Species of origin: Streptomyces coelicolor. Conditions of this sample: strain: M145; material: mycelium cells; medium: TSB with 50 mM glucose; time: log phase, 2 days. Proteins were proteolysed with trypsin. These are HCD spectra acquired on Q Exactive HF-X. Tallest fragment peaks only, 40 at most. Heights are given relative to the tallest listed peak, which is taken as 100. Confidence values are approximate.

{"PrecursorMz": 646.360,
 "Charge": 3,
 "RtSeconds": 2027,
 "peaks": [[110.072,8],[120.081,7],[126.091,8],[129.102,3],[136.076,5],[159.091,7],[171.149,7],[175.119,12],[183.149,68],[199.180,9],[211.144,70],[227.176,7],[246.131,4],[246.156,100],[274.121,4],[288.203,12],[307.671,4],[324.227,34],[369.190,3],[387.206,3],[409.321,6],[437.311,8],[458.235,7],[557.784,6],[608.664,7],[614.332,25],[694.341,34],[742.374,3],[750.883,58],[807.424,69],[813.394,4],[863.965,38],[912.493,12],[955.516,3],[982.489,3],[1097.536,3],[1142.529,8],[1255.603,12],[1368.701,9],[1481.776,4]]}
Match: LPIILC[Carbamidomethyl]INK[Acetyl]TDRPDAR (99%)
Modifications: carbamidomethylation on C6 and acetylation on K9; Elemental formula: C84H145N25O25S; Calculated mass: 1936.0564 Da; Bond coverage: 10 of 15; Source protein: Large ribosomal subunit assembly factor BipA (bipA, Q93IU4); Protein positions: 131-146; Measured neutral mass: 1936.058 Da; Residues whose order the peaks leave open: C6-I7, N8-D11, P13-D14
Ions assigned: imm. K(ac)-NH3 = 126.091, y1 = 175.119, a2 = 183.149, internal II-CO = 199.180, b2 = 211.144, internal II = 227.176, y2 = 246.156, internal LC[Carbamidomethyl] = 274.121, y5²⁺ = 307.671, b3 = 324.227, internal DRP = 369.190, internal ILC[Carbamidomethyl] = 387.206, b4 = 437.311, y4 = 458.235, y9²⁺ = 557.784, y15³⁺ = 608.664, y5 = 614.332, y11²⁺ = 694.341, y12-NH3²⁺ = 742.374, y12²⁺ = 750.883, y13²⁺ = 807.424, y14²⁺ = 863.965, y15²⁺ = 912.493, y9-NH3 = 1097.536